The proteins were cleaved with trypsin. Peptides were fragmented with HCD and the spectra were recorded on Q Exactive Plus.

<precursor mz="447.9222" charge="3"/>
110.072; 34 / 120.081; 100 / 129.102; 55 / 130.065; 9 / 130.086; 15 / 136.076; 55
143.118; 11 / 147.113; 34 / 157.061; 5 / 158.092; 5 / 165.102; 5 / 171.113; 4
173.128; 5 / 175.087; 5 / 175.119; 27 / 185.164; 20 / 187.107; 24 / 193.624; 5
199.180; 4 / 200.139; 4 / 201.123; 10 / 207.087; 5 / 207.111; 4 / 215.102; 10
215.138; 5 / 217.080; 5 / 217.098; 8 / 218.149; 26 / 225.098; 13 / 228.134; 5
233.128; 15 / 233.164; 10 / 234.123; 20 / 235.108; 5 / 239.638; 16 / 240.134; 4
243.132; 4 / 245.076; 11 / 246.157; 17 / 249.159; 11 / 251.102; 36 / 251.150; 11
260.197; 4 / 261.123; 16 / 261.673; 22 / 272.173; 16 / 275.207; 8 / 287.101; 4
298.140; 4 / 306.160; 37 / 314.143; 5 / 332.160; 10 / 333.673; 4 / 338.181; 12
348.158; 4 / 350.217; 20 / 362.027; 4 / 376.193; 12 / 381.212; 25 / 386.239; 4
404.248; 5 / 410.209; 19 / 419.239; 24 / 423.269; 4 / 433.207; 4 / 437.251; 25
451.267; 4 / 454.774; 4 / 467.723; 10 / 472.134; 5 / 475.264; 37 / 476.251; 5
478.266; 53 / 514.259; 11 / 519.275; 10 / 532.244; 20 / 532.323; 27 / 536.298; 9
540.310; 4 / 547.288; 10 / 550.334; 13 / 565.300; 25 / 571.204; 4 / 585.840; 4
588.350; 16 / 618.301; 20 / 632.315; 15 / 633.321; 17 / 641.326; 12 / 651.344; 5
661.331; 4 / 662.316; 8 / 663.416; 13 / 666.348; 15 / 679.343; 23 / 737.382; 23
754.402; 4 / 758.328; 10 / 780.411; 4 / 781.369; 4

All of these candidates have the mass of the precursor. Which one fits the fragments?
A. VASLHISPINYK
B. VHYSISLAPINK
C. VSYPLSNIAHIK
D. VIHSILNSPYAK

Best fit: D
Compare the matched b and y ions: 2 for A, 1 for B, 3 for C and 11 for D.

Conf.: 0.99
Interpreted peaks:
immonium H: 110.072
y(1)-H2O: 129.102
y(1)-NH3: 130.086
immonium Y: 136.076
y(1): 147.113
a(2): 185.164
y(2)-H2O: 200.139
y(2)-NH3: 201.123
y(2): 218.149
y(4)²⁺: 239.638
internal PYA: 332.160
internal IHS: 338.181
internal SPY: 348.158
b(3): 350.217
y(3): 381.212
b(4)-H2O: 419.239
b(4): 437.251
internal IHSI: 451.267
y(4): 478.266
b(5)-H2O: 532.323
y(5)-H2O: 547.288
b(5): 550.334
y(5): 565.300
y(6)-H2O: 661.331
y(6)-NH3: 662.316
b(6): 663.416
y(6): 679.343